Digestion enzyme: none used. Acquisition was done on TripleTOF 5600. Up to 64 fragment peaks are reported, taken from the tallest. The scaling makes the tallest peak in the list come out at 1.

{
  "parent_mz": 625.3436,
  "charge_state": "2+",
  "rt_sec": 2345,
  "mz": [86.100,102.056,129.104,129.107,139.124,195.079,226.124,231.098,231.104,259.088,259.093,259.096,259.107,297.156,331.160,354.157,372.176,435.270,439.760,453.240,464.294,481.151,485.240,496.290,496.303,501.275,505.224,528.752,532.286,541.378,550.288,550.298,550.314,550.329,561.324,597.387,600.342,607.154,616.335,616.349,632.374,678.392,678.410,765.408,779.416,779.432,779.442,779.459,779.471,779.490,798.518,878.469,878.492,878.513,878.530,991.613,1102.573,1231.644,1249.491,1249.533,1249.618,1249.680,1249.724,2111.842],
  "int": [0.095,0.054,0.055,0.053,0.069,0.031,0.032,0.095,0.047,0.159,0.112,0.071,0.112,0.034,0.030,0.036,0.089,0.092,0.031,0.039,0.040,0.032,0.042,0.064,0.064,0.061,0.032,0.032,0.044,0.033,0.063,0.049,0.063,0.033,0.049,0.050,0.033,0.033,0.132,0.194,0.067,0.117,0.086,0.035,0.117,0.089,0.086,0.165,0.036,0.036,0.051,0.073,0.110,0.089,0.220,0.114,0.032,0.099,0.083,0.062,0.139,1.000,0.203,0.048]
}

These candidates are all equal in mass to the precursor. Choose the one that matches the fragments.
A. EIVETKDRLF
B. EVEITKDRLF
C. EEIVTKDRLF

C (EEIVTKDRLF).

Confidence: 99%
Labelled peaks: 1249.680 = precursor; 616.335 = precursor-H2O++; 678.392 = y5; 991.613 = y8; 259.093 = b2; 231.098 = a2; 435.270 = y3; 878.513 = y7; 372.176 = b3; 779.442 = y6; 496.303 = y8++; 501.275 = int(TKDR); 102.056 = a1; 550.298 = y4; 532.286 = y4-H2O; 453.240 = b4-H2O; 439.760 = y7++